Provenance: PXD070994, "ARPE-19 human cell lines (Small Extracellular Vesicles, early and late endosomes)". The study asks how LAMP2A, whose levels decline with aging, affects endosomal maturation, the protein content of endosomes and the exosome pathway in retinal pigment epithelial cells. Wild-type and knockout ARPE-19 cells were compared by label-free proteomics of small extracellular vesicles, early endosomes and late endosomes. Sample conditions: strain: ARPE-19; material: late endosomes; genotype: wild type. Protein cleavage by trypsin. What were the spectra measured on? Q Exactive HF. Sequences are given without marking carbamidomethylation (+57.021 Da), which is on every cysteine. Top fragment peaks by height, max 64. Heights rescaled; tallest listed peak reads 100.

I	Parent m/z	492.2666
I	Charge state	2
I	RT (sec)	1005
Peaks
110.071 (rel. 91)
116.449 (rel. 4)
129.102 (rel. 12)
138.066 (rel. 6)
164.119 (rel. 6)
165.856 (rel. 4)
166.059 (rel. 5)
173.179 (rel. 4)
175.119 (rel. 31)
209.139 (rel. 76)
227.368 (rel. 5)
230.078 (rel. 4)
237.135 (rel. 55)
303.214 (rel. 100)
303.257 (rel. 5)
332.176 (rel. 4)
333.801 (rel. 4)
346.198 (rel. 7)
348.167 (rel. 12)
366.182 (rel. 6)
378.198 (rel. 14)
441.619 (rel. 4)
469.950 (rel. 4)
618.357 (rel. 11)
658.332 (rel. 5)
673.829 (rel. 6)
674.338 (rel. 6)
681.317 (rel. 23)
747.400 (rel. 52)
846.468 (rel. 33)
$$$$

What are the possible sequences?
HVESIDKR (0.99)

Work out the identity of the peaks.
303.214: y(2); 110.071: H immonium; 209.139: a(2); 237.135: b(2); 747.400: y(6); 846.468: y(7); 175.119: y(1); 681.317: b(6); 348.167: b(3)-H2O; 618.357: y(5)

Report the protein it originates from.
Leucine-rich repeat-containing protein 1 (LRRC1, Q9BTT6), residues 13 to 20.

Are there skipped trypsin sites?
After K7; 1 in total.